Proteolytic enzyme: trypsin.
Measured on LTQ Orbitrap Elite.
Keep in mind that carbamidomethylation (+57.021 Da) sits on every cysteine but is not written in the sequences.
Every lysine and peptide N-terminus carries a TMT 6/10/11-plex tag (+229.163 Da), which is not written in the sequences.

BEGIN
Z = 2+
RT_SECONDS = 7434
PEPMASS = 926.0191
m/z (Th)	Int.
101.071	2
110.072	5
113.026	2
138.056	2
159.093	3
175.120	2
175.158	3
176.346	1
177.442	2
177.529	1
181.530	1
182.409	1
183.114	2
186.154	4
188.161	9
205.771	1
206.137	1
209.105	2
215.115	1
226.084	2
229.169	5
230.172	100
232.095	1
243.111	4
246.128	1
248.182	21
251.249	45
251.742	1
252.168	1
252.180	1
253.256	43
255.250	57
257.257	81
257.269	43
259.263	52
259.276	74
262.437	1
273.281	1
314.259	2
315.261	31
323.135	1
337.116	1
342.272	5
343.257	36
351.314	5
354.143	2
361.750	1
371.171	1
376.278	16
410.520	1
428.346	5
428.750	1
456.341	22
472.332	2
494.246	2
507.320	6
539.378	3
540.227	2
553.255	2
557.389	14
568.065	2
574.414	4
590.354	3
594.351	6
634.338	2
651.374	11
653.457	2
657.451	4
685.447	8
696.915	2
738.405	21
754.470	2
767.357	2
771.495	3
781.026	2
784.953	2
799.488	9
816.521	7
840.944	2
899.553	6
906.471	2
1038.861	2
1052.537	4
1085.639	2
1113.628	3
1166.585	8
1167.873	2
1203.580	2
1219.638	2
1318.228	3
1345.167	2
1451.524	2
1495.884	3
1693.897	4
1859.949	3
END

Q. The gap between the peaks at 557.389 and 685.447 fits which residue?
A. Observed 128.058, residue mass 128.059, matched to glutamine (Q).

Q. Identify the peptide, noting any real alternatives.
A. ILTQNQWSGSMK
Confidence: 0.99

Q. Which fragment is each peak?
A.
| m/z | ion |
|---|---|
| 101.071 | Imm-Q |
| 159.093 | Imm-W |
| 230.172 | tag ion |
| 232.095 | int SGS |
| 315.261 | a1 |
| 343.257 | b1 |
| 371.171 | int QNQ |
| 376.278 | y1 |
| 428.346 | a2 |
| 456.341 | b2 |
| 507.320 | y2 |
| 539.378 | b3-18 |
| 557.389 | b3 |
| 594.351 | y3 |
| 634.338 | y4-17 |
| 651.374 | y4 |
| 657.451 | a4 |
| 685.447 | b4 |
| 738.405 | y5 |
| 771.495 | a5 |
| 799.488 | b5 |
| 906.471 | y6-18 |
| 1052.537 | y7 |
| 1085.639 | a7 |
| 1113.628 | b7 |
| 1166.585 | y8 |

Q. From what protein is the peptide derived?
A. DUF4773 domain-containing protein (MGAL_10B080228, A0A8B6C8C8), residues 190 to 201.

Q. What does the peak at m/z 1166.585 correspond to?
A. The ion y8 gives the peak at m/z 1166.585; it corresponds to the last 8 residues (NQWSGSMK), charge 1+.

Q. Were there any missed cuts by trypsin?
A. No site was missed.

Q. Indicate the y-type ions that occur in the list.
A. y1, y2, y3, y4, y5, y7 and y8.